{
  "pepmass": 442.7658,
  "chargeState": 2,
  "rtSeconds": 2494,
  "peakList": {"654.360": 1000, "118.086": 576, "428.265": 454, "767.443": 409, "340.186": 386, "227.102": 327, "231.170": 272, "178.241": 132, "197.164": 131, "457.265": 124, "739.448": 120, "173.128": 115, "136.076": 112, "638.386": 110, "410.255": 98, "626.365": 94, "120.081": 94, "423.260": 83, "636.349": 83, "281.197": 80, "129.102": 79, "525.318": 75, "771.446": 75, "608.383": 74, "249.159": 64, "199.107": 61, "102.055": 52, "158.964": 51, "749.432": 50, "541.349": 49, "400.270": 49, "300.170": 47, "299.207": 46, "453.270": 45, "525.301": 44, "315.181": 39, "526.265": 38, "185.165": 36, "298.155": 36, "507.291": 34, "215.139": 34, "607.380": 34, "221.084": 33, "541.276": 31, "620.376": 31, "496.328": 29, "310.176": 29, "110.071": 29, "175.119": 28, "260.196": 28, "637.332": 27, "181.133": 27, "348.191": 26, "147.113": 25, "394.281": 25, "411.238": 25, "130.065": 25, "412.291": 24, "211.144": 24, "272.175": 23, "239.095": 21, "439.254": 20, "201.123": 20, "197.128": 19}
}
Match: KWLPELV, high
Modified residues: none
Elemental formula: C44H69N9O10
Calculated monoisotopic mass: 883.5167 Da
Bonds covered: 5 of 6
Protein: Methylmalonate-semialdehyde/malonate-semialdehyde dehydrogenase [acylating], mitochondrial (ALDH6A1, Q02252)
Protein positions: 331-337
Observed mass: 883.517 Da
Peptide ends: one end was not made by the enzyme
Residues whose order the peaks leave open: K1-W2
Fragment assignments: immonium E 102.055 | y1+ 118.086 | int. PE-CO 199.107 | int. LP 211.144 | int. PE 227.102 | y2+ 231.170 | int. WL-CO 272.175 | b2-NH3+ 298.155 | int. WL 300.170 | b2+ 315.181 | int. LPE 340.186 | a3+ 400.270 | b3-H2O+ 410.255 | b3-NH3+ 411.238 | b3+ 428.265 | y4-H2O+ 439.254 | int. LPEL 453.270 | y4+ 457.265 | b4+ 525.318 | int. WLPE 526.265 | a5+ 626.365 | b5-H2O+ 636.349 | b5-NH3+ 637.332 | b5+ 654.360 | a6+ 739.448 | b6-H2O+ 749.432 | b6+ 767.443

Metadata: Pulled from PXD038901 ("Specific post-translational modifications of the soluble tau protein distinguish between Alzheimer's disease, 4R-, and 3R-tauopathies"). The sample was obtained from Homo sapiens. Sample details: material: post mortem brain cortex. Enzymatic digestion was performed using trypsin. Instrument and fragmentation method: Orbitrap Fusion Lumos, HCD.